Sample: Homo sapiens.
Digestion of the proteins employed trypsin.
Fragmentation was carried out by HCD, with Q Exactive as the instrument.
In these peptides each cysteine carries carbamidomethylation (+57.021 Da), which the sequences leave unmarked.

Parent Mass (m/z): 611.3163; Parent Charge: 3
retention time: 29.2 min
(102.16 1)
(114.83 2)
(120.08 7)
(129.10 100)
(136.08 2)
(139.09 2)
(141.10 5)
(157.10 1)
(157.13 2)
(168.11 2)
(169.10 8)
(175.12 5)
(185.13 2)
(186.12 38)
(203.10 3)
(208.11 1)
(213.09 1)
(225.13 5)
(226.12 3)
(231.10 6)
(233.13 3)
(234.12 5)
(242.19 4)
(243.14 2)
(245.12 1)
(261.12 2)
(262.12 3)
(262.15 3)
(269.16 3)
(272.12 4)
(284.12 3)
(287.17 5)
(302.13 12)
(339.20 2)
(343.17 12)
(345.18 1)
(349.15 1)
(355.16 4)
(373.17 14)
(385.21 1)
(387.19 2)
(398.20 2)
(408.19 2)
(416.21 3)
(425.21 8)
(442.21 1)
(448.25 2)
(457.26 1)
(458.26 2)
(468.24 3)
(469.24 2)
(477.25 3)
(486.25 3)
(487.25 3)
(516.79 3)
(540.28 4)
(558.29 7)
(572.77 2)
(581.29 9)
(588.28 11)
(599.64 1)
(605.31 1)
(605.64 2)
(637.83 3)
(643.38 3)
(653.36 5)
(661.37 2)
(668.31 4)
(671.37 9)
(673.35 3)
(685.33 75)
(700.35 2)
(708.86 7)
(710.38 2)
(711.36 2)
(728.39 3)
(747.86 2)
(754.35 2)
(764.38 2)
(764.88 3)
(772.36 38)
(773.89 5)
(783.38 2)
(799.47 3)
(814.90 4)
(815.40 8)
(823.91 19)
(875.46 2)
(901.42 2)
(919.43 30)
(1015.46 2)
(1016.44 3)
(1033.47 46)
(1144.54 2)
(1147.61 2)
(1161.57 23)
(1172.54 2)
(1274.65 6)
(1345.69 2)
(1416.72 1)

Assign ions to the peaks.
685.33  y5
1033.47  y8
186.12  b2
772.36  y6
919.43  y7
1161.57  y9
823.91  y14++
373.17  TEAA internal
343.17  y5++
302.13  TEA internal
588.28  y4
581.29  y9++
671.37  b7
169.10  b2-NH3
815.40  y14-NH3++
425.21  y3
120.08  immonium F
708.86  y12++
558.29  b6
231.10  TE internal
1274.65  y10
234.12  NF-CO internal
653.36  b7-H2O
287.17  b3
175.12  y1
272.12  EAA internal
540.28  b6-H2O
242.19  IK internal
814.90  y14-H2O++
668.31  y5-NH3
764.88  y13-NH3++
637.83  y10++
673.35  y11++
203.10  TE-CO internal
487.25  b5
262.12  NF internal
269.16  b3-H2O
1016.44  y8-NH3
477.25  KNFS internal
233.13  PY-CO internal
262.15  y2
643.38  a7
416.21  b4
799.47  b8
284.12  TEA-H2O internal
261.12  PY internal
1144.54  y9-NH3
136.08  immonium Y
1345.69  y11
700.35  y12-NH3++
1015.46  y8-H2O
754.35  y6-H2O
157.13  AI-CO internal
1147.61  b11
605.64  prec-NH3+++
408.19  y3-NH3
764.38  y13-H2O++
185.13  AI internal
901.42  y7-H2O
243.14  KN internal
448.25  b9-H2O++
168.11  b2-H2O
398.20  b4-H2O
572.77  y9-NH3++
469.24  b5-H2O
1416.72  y12
213.09  TE-H2O internal
605.31  prec-H2O+++
385.21  EAAI internal
457.26  b9++
349.15  NFS internal
245.12  y2-NH3

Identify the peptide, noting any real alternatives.
GKTEAAIKNFSPYYSR
P(correct): 99%